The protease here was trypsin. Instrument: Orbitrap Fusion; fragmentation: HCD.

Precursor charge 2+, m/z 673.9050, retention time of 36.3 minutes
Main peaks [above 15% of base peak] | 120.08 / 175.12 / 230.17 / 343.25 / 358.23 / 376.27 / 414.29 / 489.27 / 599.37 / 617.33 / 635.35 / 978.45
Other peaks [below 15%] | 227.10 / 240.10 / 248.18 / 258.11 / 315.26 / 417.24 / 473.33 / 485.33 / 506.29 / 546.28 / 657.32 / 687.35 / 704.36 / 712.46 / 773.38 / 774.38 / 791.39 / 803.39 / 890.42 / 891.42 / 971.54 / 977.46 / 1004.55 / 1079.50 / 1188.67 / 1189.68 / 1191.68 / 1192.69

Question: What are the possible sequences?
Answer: {"[TMT6plex]-LAANISGDK[TMT6plex]": "99%"}

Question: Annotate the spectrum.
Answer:
intact tag	230.17
a1	315.26
b1	343.25
y1	376.27
b2	414.29
b3	485.33
b4	599.37
y4	635.35
b5	712.46
b8	971.54
y8	1004.55

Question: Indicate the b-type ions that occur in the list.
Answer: b1, b2, b3, b4, b5 and b8.

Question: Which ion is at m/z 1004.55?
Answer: That's y8 at m/z 1004.55, in other words the last 8 residues (AANISGDK), charge 1+.

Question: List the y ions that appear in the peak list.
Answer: y1, y4 and y8.

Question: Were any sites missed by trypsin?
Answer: Zero missed sites.